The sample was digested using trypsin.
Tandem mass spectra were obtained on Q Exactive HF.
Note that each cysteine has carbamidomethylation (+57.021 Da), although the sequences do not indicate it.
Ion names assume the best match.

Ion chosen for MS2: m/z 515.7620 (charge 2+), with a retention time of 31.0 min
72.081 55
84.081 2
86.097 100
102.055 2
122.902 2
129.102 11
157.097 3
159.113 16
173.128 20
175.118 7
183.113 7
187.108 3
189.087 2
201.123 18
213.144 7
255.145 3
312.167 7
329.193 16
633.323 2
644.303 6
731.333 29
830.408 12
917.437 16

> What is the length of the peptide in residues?
Its length is 10 residues.

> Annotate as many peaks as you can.
y1+ (175.118) | y3+ (329.193) | y6+ (644.303) | y7+ (731.333) | y8+ (830.408) | y9+ (917.437) | b2+ (201.123) | y2-NH3+ (255.145) | y3-NH3+ (312.167) | b2-H2O+ (183.113) | a2+ (173.128) | int SV-CO (159.113) | int SV (187.108) | Imm-V (72.081) | Imm-L/I (86.097) | Imm-E (102.055)

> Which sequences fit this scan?
ISVSEGEGPR 0.99

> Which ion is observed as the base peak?
What appears at m/z 86.097 is Imm-L/I, namely the immonium ion of leucine or isoleucine.

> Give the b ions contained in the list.
b2.

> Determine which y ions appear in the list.
y1, y3, y6, y7, y8 and y9.